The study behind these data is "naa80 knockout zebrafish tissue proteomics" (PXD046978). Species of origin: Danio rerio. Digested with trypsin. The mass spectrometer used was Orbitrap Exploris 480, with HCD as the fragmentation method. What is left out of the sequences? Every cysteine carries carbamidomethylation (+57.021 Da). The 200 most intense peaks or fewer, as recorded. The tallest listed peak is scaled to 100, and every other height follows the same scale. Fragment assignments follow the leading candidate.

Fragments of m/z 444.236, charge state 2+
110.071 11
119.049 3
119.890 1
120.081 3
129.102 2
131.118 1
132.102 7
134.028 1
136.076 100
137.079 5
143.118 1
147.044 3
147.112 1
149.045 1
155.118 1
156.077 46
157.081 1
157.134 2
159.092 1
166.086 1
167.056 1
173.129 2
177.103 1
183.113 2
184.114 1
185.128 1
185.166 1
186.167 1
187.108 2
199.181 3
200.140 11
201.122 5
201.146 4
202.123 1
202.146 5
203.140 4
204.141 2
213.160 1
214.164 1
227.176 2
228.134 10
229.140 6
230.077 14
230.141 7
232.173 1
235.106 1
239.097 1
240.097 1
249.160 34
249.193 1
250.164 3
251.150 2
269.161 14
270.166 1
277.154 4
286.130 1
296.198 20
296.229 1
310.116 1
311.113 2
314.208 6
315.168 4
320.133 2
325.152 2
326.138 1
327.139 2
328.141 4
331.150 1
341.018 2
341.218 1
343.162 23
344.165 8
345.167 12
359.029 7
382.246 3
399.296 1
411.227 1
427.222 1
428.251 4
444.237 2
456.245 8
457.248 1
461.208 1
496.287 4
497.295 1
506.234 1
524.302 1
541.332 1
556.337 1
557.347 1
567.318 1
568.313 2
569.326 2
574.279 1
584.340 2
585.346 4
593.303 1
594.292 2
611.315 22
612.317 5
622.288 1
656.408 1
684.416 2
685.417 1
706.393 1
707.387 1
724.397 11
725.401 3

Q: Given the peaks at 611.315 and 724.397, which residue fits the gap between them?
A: That is a gap of 113.082, so it matches leucine or isoleucine (L/I) (residue mass 113.084).

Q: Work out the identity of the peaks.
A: 136.076: Imm-Y, 156.077: y1, 249.160: a2, 343.162: int LDN, 611.315: y5, 269.161: y2, 230.077: int DN, 724.397: y6, 200.140: int NL-CO, 110.071: Imm-H, 228.134: int NL, 344.165: int LDN isotope, 456.245: int LDNL, 612.317: y5 isotope, 137.079: Imm-Y isotope, 496.287: y4, 277.154: b2, 725.401: y6 isotope, 199.181: int LL-CO, 250.164: a2 isotope, 382.246: y3, 227.176: int LL, 594.292: y5-NH3, 251.150: y2-H2O, 444.237: p++, 593.303: y5-H2O, 457.248: int LDNL isotope, 497.295: y4 isotope, 157.081: y1 isotope, 341.218: int NLL, 270.166: y2 isotope, 706.393: y6-H2O

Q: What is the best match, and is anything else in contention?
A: YLDNLLH
How sure: confident, 99%
Lower-ranked matches: none

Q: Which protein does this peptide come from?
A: Kynurenine 3-monooxygenase (kmo, Q1RLY6), residues 389 to 395.